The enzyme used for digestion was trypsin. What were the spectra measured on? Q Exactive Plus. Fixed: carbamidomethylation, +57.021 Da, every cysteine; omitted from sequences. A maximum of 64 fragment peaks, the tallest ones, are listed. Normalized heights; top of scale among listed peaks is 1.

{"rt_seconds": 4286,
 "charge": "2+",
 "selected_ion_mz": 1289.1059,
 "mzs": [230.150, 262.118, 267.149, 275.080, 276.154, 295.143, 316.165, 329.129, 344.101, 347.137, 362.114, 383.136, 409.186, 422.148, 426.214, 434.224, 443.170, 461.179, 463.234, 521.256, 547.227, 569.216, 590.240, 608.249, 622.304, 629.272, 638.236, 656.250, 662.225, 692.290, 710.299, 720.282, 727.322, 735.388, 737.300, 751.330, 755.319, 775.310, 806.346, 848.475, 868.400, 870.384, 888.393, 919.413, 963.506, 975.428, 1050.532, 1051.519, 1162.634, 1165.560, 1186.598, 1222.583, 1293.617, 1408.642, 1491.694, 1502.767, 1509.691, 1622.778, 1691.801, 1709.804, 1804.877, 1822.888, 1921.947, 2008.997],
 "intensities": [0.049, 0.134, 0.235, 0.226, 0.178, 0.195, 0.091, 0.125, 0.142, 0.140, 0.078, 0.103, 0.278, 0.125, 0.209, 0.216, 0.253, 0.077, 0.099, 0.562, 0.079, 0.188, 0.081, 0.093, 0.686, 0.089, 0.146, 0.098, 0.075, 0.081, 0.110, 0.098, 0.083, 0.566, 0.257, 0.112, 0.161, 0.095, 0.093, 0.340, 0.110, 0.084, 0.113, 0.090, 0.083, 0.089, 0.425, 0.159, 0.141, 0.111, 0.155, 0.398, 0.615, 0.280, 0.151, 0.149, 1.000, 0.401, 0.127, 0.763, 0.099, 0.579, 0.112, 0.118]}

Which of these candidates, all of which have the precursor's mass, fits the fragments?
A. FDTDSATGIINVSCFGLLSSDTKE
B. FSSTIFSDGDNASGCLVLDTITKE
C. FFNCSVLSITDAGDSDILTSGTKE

Candidate C. Matched fragment ions of the b and y series: 1 for A, 1 for B and 24 for C.

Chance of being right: 0.99
Annotation: 276.15 is y2, 434.22 is y4, 521.26 is y5, 622.30 is y6, 735.39 is y7, 848.48 is y8, 963.51 is y9, 1050.53 is y10, 1165.56 is y11, 1222.58 is y12, 1293.62 is y13, 1408.64 is y14, 1509.69 is y15, 1622.78 is y16, 1709.80 is y17, 1822.89 is y18, 1921.95 is y19, 2009.00 is y20, 295.14 is b2, 409.19 is b3, 569.22 is b4, 656.25 is b5, 755.32 is b6, 868.40 is b7, 1491.69 is y15-H2O, 1691.80 is y17-H2O, 1804.88 is y18-H2O, 638.24 is b5-H2O, 737.30 is b6-H2O, 267.15 is a2, 727.32 is a6, 230.15 is TK internal, 262.12 is FN internal, 275.08 is NC internal, 329.13 is CSV-H2O internal, 344.10 is NCS-H2O internal, 347.14 is CSV internal, 362.11 is NCS internal, 422.15 is FNC internal, 461.18 is NCSV internal